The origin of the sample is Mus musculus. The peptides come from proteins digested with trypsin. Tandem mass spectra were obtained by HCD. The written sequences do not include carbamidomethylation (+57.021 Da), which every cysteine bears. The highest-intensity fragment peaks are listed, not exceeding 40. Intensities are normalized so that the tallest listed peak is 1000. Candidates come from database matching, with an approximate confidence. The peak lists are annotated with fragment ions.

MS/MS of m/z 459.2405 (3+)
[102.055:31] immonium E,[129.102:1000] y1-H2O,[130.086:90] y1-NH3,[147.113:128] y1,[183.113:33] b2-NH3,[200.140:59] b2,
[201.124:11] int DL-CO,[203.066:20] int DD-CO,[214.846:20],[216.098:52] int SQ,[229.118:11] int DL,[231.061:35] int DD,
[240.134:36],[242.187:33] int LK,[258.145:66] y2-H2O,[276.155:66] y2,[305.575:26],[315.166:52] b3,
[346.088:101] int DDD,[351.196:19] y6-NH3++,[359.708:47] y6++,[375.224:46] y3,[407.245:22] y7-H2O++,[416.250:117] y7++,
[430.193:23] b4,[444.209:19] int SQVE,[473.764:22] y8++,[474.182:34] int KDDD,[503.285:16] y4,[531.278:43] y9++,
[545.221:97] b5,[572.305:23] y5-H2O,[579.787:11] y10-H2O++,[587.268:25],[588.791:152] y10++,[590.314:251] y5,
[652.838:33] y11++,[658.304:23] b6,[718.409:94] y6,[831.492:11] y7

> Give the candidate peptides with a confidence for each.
{"AKDDDLKSQVEK": "very strong, 99%"}

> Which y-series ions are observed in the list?
y1, y2, y3, y4, y5, y6, y7, y8, y9, y10 and y11.

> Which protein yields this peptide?
C-type lectin domain family 3 member A (Clec3a, Q9EPW4), residues 39 to 50.